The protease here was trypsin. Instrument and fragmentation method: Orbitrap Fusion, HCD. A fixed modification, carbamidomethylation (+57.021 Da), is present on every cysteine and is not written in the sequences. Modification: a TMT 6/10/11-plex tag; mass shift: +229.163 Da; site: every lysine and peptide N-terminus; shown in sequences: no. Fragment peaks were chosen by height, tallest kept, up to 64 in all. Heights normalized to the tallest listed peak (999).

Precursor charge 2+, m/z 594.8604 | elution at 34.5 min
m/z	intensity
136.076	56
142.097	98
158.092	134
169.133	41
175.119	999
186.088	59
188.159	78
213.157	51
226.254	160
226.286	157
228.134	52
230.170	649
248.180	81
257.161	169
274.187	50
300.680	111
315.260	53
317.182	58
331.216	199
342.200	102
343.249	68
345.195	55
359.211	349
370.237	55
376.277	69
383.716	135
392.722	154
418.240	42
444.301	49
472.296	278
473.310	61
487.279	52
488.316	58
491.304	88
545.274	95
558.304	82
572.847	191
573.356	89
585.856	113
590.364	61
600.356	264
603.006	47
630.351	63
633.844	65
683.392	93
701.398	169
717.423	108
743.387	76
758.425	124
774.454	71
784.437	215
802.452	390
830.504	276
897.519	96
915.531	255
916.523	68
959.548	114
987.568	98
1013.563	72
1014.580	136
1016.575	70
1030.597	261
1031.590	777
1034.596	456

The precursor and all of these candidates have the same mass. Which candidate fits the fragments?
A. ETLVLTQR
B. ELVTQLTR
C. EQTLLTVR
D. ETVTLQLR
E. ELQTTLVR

Option: E; peptide: ELQTTLVR. For the b and y ions, the match counts are 3 for A, 5 for B, 8 for C, 3 for D and 11 for E.

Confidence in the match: 99%
What each peak is: y1 at 175.119 | whole tag at 230.170 | b5 at 802.452 | b1 at 359.211 | b2 at 472.296 | y7 at 830.504 | b3 at 600.356 | b6 at 915.531 | b5-H2O at 784.437 | a1 at 331.216 | y2-NH3 at 257.161 | b4 at 701.398 | y1-NH3 at 158.092 | precursor-H2O++ at 585.856 | y6 at 717.423 | b6-H2O at 897.519 | b4-H2O at 683.392 | a5 at 774.454 | y4 at 488.316 | y2 at 274.187 | a2 at 444.301